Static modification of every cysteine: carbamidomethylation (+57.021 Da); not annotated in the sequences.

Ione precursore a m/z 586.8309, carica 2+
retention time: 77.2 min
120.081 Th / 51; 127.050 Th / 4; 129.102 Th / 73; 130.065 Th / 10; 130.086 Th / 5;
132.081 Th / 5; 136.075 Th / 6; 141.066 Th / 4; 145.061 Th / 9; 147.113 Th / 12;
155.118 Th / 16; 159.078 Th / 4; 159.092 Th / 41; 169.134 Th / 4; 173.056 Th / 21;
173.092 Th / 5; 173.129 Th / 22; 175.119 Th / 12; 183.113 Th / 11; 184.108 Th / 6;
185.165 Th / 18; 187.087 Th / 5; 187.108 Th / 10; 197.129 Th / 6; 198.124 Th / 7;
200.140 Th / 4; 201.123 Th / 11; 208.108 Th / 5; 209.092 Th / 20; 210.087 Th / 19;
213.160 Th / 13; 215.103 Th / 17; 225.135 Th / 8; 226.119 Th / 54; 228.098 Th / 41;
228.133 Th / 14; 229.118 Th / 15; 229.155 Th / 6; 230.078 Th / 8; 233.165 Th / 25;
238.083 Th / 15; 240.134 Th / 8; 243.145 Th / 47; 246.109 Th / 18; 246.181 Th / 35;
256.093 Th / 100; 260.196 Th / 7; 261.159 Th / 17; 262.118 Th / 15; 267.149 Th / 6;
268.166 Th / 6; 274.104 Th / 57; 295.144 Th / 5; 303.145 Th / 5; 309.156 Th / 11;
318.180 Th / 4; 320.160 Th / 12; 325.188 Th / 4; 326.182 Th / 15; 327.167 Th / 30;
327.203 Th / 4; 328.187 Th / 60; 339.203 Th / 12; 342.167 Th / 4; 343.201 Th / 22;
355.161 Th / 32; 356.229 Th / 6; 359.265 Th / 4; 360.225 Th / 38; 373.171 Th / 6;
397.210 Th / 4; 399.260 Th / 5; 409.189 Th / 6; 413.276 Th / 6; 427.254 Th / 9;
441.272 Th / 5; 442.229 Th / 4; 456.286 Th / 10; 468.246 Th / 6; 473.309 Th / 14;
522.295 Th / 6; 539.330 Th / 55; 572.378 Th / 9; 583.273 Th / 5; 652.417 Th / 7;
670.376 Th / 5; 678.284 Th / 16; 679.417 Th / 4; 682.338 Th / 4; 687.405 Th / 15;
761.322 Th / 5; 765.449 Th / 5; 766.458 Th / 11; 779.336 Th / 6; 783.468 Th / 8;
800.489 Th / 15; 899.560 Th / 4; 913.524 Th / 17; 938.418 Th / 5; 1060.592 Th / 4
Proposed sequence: DGTVLDVINKV
Certainty: almost certain
Modified residues: none | Formula: C51H89N13O18 | Calculated monoisotopic mass: 1171.6449 Da | Precursor error: +2.0 ppm | Explained intensity: 35% | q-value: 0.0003 | Source protein: Citrate lyase alpha chain (citF, Q73M78) | Organism: Treponema denticola | Precursor neutral mass: 1171.647 Da | Stretches of unproven order: D1-G2, K10-V11
Fragment annotation: 256.093 [b3-H2O], 328.187 [internal-VLD], 274.104 [b3], 360.225 [y3], 246.181 [y2], 355.161 [b4-H2O], 343.201 [y3-NH3], 173.056 [b2], 246.109 [a3], 800.489 [y7], 687.405 [y6], 473.309 [y4], 456.286 [y4-NH3], 572.378 [y5], 427.254 [internal-VLDV], 145.061 [a2], 783.468 [y7-NH3], 229.155 [y2-NH3], 373.171 [b4], 356.229 [internal-INK], 468.246 [b5-H2O], 441.272 [y8-H2O++], 583.273 [b6-H2O], 670.376 [y6-NH3], 442.229 [internal-DVIN], 327.203 [internal-VIN], 899.560 [y8], 682.338 [b7-H2O]

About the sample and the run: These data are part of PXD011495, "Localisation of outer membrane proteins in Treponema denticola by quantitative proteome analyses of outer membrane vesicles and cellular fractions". The sample under study is from Treponema denticola ATCC 35405. Recorded for this sample: strain: ATCC 35405. Enzyme used for proteolysis: trypsin. Data were collected with HCD fragmentation on Q Exactive.